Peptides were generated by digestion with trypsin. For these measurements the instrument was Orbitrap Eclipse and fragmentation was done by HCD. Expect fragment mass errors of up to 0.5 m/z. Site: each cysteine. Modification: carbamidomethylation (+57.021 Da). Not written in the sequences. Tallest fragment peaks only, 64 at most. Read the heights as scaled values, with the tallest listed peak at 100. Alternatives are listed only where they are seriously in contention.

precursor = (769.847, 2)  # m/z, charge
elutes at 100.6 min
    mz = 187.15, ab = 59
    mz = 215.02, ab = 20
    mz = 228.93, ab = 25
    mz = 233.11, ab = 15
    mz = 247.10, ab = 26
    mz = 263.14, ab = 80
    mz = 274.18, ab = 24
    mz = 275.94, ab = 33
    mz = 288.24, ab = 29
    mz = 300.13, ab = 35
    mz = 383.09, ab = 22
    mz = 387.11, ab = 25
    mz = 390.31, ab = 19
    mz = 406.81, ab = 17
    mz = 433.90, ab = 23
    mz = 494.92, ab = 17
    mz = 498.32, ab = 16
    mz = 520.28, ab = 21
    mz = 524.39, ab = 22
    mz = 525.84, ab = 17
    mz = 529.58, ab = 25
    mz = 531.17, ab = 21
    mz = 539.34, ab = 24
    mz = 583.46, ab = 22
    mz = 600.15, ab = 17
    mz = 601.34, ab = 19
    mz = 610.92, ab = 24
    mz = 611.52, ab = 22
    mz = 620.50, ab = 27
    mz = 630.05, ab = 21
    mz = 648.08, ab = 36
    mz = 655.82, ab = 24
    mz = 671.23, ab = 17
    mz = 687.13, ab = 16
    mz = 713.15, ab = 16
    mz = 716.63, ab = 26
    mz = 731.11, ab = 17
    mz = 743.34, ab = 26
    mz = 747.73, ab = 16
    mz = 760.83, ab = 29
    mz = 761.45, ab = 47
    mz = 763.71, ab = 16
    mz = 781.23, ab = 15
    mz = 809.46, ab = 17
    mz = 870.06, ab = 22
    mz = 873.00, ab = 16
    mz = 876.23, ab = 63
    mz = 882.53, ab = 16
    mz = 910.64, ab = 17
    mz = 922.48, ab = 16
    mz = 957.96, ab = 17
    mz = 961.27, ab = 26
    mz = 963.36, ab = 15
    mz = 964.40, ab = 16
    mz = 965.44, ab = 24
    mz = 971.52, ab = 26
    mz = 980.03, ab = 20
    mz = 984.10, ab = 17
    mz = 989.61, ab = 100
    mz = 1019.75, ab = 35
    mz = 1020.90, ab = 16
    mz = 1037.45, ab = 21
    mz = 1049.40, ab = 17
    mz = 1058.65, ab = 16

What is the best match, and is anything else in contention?
1) DCGTDVLDLWTLM (99%)

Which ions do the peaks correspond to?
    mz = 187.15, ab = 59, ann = unknown
    mz = 215.02, ab = 20, ann = unknown
    mz = 228.93, ab = 25, ann = unknown
    mz = 233.11, ab = 15, ann = unknown
    mz = 247.10, ab = 26, ann = unknown
    mz = 263.14, ab = 80, ann = y2
    mz = 274.18, ab = 24, ann = unknown
    mz = 275.94, ab = 33, ann = b2
    mz = 288.24, ab = 29, ann = unknown
    mz = 300.13, ab = 35, ann = unknown
    mz = 383.09, ab = 22, ann = unknown
    mz = 387.11, ab = 25, ann = unknown
    mz = 390.31, ab = 19, ann = unknown
    mz = 406.81, ab = 17, ann = unknown
    mz = 433.90, ab = 23, ann = b4
    mz = 494.92, ab = 17, ann = unknown
    mz = 498.32, ab = 16, ann = unknown
    mz = 520.28, ab = 21, ann = unknown
    mz = 524.39, ab = 22, ann = unknown
    mz = 525.84, ab = 17, ann = unknown
    mz = 529.58, ab = 25, ann = unknown
    mz = 531.17, ab = 21, ann = b5-H2O
    mz = 539.34, ab = 24, ann = unknown
    mz = 583.46, ab = 22, ann = unknown
    mz = 600.15, ab = 17, ann = unknown
    mz = 601.34, ab = 19, ann = unknown
    mz = 610.92, ab = 24, ann = unknown
    mz = 611.52, ab = 22, ann = unknown
    mz = 620.50, ab = 27, ann = unknown
    mz = 630.05, ab = 21, ann = b6-H2O
    mz = 648.08, ab = 36, ann = b6
    mz = 655.82, ab = 24, ann = unknown
    mz = 671.23, ab = 17, ann = unknown
    mz = 687.13, ab = 16, ann = unknown
    mz = 713.15, ab = 16, ann = unknown
    mz = 716.63, ab = 26, ann = unknown
    mz = 731.11, ab = 17, ann = unknown
    mz = 743.34, ab = 26, ann = unknown
    mz = 747.73, ab = 16, ann = unknown
    mz = 760.83, ab = 29, ann = parent-H2O(2+)
    mz = 761.45, ab = 47, ann = unknown
    mz = 763.71, ab = 16, ann = unknown
    mz = 781.23, ab = 15, ann = unknown
    mz = 809.46, ab = 17, ann = unknown
    mz = 870.06, ab = 22, ann = unknown
    mz = 873.00, ab = 16, ann = unknown
    mz = 876.23, ab = 63, ann = b8
    mz = 882.53, ab = 16, ann = unknown
    mz = 910.64, ab = 17, ann = unknown
    mz = 922.48, ab = 16, ann = unknown
    mz = 957.96, ab = 17, ann = unknown
    mz = 961.27, ab = 26, ann = unknown
    mz = 963.36, ab = 15, ann = unknown
    mz = 964.40, ab = 16, ann = unknown
    mz = 965.44, ab = 24, ann = unknown
    mz = 971.52, ab = 26, ann = unknown
    mz = 980.03, ab = 20, ann = unknown
    mz = 984.10, ab = 17, ann = unknown
    mz = 989.61, ab = 100, ann = unknown
    mz = 1019.75, ab = 35, ann = unknown
    mz = 1020.90, ab = 16, ann = unknown
    mz = 1037.45, ab = 21, ann = unknown
    mz = 1049.40, ab = 17, ann = unknown
    mz = 1058.65, ab = 16, ann = unknown

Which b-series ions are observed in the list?
b2, b4, b6 and b8.

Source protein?
Isoamyl acetate-hydrolyzing esterase 1 homolog (Iah1, Q9DB29), residues 172 to 184.